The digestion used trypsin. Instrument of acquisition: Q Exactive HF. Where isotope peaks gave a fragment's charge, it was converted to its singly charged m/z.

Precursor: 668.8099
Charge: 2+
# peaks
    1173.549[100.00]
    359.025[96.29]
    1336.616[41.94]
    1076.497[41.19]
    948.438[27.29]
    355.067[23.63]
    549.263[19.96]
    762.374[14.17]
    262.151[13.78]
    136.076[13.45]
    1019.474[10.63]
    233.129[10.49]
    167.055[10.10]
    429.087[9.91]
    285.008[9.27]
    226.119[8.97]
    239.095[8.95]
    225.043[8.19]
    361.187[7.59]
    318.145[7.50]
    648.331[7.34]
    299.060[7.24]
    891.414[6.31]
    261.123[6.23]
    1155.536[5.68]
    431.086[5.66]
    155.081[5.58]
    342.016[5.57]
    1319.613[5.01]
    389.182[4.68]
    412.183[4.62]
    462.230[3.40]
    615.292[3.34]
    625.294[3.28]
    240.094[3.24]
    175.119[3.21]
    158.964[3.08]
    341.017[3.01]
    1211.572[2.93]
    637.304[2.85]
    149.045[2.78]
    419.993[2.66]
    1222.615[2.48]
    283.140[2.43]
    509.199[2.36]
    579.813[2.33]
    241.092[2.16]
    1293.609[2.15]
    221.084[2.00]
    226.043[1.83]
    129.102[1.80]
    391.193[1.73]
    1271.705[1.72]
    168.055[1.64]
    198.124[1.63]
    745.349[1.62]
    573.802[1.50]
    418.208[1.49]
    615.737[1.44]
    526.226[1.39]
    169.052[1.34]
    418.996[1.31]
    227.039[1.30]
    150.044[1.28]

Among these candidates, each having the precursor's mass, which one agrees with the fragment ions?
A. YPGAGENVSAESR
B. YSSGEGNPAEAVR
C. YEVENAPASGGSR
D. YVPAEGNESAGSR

YPGAGENVSAESR, choice A. Series b and y, matched ions: 15 for A, 2 for B, 3 for C and 4 for D.

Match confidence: very high
Peak annotations: 175.119 y1, 262.151 y2, 391.193 y3, 462.230 y4, 549.263 y5, 648.331 y6, 762.374 y7, 891.414 y8, 948.438 y9, 1019.474 y10, 1076.497 y11, 1173.549 y12, 261.123 b2, 318.145 b3, 389.182 b4, 745.349 y7-NH3, 1155.536 y12-H2O, 233.129 a2, 361.187 a4, 1336.616 prec, 155.081 internal PG, 226.119 internal PGA, 283.140 internal PGAG, 412.183 internal PGAGE, 526.226 internal PGAGEN, 136.076 Y immonium